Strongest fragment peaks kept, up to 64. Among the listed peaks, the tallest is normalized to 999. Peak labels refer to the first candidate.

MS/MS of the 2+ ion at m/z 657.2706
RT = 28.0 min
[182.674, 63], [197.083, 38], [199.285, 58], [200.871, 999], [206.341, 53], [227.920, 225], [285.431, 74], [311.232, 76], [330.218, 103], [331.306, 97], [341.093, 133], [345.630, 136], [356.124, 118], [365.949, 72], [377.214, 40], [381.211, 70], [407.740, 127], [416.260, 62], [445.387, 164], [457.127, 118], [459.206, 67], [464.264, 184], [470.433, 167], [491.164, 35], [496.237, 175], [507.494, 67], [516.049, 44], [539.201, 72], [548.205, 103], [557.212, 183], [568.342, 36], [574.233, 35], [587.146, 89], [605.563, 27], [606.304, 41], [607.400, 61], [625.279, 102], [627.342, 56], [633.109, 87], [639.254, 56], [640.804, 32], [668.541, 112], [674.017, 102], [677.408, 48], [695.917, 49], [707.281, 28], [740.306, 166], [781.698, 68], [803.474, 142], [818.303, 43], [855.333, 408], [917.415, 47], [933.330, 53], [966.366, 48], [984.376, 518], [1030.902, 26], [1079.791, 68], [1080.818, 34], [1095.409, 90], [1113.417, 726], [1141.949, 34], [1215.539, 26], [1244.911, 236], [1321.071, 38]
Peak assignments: y(3) +SFK (381.211) | y(4) +D (496.237) | y(5) +E (625.279) | y(6) +D (740.306) | y(7) +D (855.333) | y(8) +Q[Deamidated] (984.376) | y(9) +E (1113.417) | y(9)^2 (557.212) | b(4) (459.206) | b(5) +D (574.233) | b(7) +DE (818.303) | b(8) +D (933.330) | y(8)-H2O (966.366) | y(9)-H2O (1095.409) | y(9)-H2O^2 (548.205)
First choice: SLEQ[Deamidated]DDEDSFK (0.99)
Mods: deamidation on Q4 | Formula: C54H80N12O26 | Calculated mass: 1312.5307 Da | Precursor error: -3.1 ppm | Backbone bonds with an ion: 7 of 10 | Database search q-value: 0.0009 | Observed mass: 1312.527 Da

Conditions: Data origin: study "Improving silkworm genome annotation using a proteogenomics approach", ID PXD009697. The sample material stems from Bombyx mori. The enzyme used for digestion was trypsin. The instrument used was LTQ Orbitrap.